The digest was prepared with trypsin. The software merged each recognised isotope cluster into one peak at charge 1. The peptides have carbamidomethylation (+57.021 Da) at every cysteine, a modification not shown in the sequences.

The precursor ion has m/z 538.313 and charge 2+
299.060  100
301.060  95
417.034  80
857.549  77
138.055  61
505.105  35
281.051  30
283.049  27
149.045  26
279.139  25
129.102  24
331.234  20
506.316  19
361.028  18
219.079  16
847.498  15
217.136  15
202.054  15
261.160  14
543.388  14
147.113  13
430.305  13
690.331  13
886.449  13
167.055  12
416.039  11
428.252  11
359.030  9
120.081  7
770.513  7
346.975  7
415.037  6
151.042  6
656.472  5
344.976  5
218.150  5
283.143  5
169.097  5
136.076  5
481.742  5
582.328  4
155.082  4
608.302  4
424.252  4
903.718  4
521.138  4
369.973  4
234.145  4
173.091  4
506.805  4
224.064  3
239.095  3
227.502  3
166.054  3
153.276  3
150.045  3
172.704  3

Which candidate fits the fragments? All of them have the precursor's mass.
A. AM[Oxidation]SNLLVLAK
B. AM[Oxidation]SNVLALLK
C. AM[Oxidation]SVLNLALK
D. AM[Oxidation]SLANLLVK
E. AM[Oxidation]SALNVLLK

Which one? A, AM[Oxidation]SNLLVLAK. Matched b and y ions stand at 9 for A, 5 for B, 5 for C, 4 for D and 4 for E.

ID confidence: 99%
Peak identities: y1 at 147.113, y2 at 218.150, y3 at 331.234, y4 at 430.305, y5 at 543.388, y6 at 656.472, y7 at 770.513, y8 at 857.549, b2 at 219.079, y1-H2O at 129.102, b2-CH4SO at 155.082, b6-CH4SO at 582.328, p-CH4SO(2+) at 506.316